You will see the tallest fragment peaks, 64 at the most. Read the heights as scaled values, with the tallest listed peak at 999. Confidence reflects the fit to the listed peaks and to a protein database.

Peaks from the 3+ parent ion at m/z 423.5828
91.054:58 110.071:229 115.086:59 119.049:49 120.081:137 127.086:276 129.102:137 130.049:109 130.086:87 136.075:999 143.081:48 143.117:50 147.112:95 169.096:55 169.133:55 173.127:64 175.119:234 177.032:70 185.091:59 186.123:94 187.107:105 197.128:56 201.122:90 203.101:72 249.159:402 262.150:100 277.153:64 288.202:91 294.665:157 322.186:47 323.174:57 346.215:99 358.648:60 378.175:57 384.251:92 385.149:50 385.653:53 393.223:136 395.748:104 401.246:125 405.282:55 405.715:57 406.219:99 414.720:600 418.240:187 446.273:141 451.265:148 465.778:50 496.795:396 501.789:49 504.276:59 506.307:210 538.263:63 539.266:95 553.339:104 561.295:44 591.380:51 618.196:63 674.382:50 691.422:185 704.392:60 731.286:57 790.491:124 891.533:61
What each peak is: y(1) +R (175.119) | y(2) +F (322.186) | y(3) +A (393.223) | y(4) +I (506.307) | y(5) +K[+57.0215] (691.422) | y(5)(2+) (346.215) | y(6) +V (790.491) | y(6)(2+) (395.748) | y(7) +T (891.533) | y(7)(2+) (446.273) | y(8)(2+) +T (496.795) | y(9)(2+) +L (553.339) | b(2) +YL (277.153) | a(2) (249.159) | internal TV-CO (173.127) | internal TT-H2O (185.091) | internal TV (201.122) | internal TT (203.101) | immonium F (120.081) | immonium Y (136.075)
Top candidate: YLTTVK[+57.0215]IAFR (90%)
Mods: carbamidomethylation on K6
Share of listed intensity explained: 47%
Cleavages seen: 9 of 9
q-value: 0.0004

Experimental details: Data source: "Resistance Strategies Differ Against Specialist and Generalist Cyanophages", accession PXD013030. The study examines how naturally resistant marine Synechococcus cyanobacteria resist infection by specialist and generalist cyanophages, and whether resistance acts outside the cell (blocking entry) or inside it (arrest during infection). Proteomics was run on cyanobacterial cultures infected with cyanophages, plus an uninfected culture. Recorded for this sample: organism: Synechococcus; treatment: cyanophage infection. Enzymatic digestion was performed using trypsin. The mass spectrometer used was Q Exactive, with HCD as the fragmentation method.